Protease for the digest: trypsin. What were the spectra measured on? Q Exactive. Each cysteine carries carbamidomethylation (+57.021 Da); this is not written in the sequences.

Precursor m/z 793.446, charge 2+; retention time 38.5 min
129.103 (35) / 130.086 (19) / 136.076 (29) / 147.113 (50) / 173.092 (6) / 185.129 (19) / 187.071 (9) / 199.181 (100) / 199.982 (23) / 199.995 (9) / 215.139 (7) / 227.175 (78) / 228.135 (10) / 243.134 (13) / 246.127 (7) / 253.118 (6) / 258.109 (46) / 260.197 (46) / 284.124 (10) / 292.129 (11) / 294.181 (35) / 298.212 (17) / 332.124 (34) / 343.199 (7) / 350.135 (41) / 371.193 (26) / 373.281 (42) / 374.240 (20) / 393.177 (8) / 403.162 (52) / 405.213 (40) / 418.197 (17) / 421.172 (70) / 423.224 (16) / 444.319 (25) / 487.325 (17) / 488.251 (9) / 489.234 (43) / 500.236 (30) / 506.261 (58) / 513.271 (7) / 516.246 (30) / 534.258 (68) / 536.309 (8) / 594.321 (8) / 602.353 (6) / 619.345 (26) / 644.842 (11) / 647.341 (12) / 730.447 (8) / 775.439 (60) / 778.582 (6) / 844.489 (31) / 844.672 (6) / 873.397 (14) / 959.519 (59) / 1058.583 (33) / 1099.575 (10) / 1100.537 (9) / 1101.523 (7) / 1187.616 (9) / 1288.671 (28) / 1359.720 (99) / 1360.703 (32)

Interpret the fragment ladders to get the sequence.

The neutral mass of the precursor (m/z 793.446, 2+) is 1584.877 Da.

y ions read from the C-terminal end; the starting point is water plus a proton (19.018):
y1 147.113: +128.095 = K
y2 260.197: +113.084 = L/I
y3 374.240: +114.043 = N
y4 487.325: +113.085 = L/I
y5 602.353: +115.028 = D
y6 730.447: +128.094 = K
y7 844.489: +114.042 = N
y8 959.519: +115.030 = D
y9 1058.583: +99.064 = V
y10 1187.616: +129.033 = E
y11 1288.671: +101.055 = T
y12 1359.720: +71.049 = A
Mass difference, last y ion to MH+: 226.16 = tentatively L/I + L/I

b ions in order from the N-terminus, measured from a proton (1.007):
b2 227.175: +226.168 = tentatively L/I + L/I
b3 298.212: +71.037 = A
b? 1099.575: +801.363 = an unread stretch

Result: {226.168}ATEVDNKDLNLK, incomplete where a mass is shown. L stands for leucine or isoleucine, which have the same mass.

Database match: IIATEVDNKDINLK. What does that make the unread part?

- II: calculated 226.168, observed 226.168
The whole peptide comes to 1584.872 Da, against 1584.877 measured.

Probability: 0.99
What each peak is:
  129.103 y1-H2O
  130.086 y1-NH3
  147.113 y1
  199.181 a2
  227.175 b2
  260.197 y2
  298.212 b3
  374.240 y3
  487.325 y4
  594.321 y10^2
  602.353 y5
  644.842 y11^2
  730.447 y6
  844.489 y7
  959.519 y8
  1058.583 y9
  1099.575 b10
  1187.616 y10
  1288.671 y11
  1359.720 y12